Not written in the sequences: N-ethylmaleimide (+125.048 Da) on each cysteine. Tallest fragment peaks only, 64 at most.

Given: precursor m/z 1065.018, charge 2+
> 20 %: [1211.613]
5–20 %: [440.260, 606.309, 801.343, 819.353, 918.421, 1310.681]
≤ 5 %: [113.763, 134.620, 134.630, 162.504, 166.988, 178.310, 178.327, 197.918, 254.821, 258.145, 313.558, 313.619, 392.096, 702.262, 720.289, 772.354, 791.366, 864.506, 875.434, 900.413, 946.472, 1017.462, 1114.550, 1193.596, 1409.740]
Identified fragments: b3 (258.15), y4 (440.26), y13^2+ (606.31), b7 (720.29), b8-H2O (801.34), b8 (819.35), y9 (875.43), b9-H2O (900.41), b9 (918.42), y10 (946.47), y12 (1114.55), y13-H2O (1193.60), y13 (1211.61), y14 (1310.68), y15 (1409.74)
ID: GVTMSDEVVPPAAGGSAYPPAR
Conf.: 0.90
Modified residues: none
Calculated mass: 2128.0259 Da
Backbone bonds with an ion: 8 of 21
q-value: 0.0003
Precursor neutral mass: 2128.021 Da
Residues whose order the peaks leave open: G1-T3, M4-E7, P11-A12, G14-Y18, P19-R22

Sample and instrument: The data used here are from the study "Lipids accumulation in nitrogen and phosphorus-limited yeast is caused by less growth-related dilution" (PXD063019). Species listed for the study: Yarrowia lipolytica and Rhodotorula toruloides. The protease here was trypsin. Precursors were fragmented using HCD.